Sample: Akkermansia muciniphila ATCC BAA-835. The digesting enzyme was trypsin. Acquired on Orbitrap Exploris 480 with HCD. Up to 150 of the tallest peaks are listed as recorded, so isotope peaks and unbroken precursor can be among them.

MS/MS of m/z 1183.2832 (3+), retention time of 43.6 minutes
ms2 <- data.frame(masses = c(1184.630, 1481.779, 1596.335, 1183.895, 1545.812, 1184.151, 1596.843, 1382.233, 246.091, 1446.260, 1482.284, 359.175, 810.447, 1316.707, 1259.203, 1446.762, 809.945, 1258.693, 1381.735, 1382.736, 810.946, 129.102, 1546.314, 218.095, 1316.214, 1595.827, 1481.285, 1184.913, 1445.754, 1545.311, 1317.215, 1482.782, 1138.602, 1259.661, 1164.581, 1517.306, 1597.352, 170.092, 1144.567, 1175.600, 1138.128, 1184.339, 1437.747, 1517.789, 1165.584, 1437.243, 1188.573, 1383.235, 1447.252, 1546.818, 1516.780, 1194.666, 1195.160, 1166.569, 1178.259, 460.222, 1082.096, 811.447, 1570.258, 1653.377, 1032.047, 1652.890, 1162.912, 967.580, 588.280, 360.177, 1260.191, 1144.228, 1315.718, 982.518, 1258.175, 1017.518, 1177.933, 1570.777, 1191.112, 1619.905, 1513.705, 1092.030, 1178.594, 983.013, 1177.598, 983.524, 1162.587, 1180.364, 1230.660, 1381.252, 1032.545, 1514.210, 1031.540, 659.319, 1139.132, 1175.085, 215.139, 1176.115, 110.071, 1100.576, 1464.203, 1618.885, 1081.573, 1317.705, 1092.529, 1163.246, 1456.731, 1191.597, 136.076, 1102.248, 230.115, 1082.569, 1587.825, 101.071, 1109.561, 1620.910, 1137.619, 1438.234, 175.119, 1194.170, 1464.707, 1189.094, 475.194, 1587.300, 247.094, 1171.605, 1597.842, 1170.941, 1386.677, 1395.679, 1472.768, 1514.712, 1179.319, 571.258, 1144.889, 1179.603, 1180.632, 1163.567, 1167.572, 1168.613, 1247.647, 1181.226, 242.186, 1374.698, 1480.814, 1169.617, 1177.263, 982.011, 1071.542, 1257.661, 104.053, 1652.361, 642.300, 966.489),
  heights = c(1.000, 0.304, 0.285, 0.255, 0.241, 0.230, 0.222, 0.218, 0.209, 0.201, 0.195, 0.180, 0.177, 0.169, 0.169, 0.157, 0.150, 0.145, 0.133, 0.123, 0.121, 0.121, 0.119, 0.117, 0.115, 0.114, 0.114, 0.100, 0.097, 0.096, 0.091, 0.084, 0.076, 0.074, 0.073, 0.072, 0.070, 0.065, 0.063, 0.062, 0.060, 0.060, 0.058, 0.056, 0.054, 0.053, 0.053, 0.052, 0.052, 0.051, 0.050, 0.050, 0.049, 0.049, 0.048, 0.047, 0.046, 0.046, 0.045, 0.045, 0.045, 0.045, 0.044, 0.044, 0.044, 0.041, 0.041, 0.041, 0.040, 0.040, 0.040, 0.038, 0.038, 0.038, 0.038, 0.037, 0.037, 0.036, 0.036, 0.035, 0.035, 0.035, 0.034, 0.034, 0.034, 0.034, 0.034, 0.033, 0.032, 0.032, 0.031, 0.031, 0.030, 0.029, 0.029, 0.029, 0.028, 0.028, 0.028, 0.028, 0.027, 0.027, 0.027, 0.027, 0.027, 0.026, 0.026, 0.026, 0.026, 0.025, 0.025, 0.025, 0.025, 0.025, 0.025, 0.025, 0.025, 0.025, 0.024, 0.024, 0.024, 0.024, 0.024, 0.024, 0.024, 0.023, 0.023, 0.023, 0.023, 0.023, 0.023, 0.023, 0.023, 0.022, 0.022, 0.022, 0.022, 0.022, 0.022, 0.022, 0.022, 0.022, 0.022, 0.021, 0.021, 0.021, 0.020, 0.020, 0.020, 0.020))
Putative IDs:
* NMITGAAQMDGAILVVAASDGPMPQTREHILLAR	probable
Backbone bonds with an ion: 12 of 33
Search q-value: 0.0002
Protein match: Elongation factor Tu (tuf, B2UQY9)
Position in protein: 91-124
Observed mass: 3546.828 Da
Stretches of unproven order: N1-M2, G5-A6, Q8-M9, D10-A12, L14-V15, A17-D20, G21-A33
Labelled peaks:
- 101.071: Imm-Q
- 104.053: Imm-M
- 110.071: Imm-H
- 175.119: y1
- 218.095: a2
- 230.115: int(TGA)
- 246.091: b2
- 247.094: b2 isotope
- 359.175: b3
- 360.177: b3 isotope
- 460.222: b4
- 571.258: b6-NH3
- 588.280: b6
- 642.300: b7-NH3
- 659.319: b7
- 809.945: y14++
- 810.447: y14++ isotope
- 810.946: y14++ 2nd isotope
- 811.447: y14++ 3rd isotope
- 982.011: y18++
- 982.518: y18++ isotope
- 983.013: y18++ 2nd isotope
- 1031.540: y19++
- 1032.047: y19++ isotope
- 1032.545: y19++ 2nd isotope
- 1137.619: y21++
- 1138.128: y21++ isotope
- 1177.263: parent-H2O+++
- 1177.598: parent-H2O+++ isotope
- 1177.933: parent-H2O+++ 2nd isotope
- 1178.259: parent-H2O+++ 3rd isotope
- 1194.170: y22++
- 1194.666: y22++ isotope
- 1195.160: y22++ 2nd isotope
- 1315.718: y25++
- 1316.214: y25++ isotope
- 1316.707: y25++ 2nd isotope
- 1317.215: y25++ 3rd isotope
- 1618.885: y14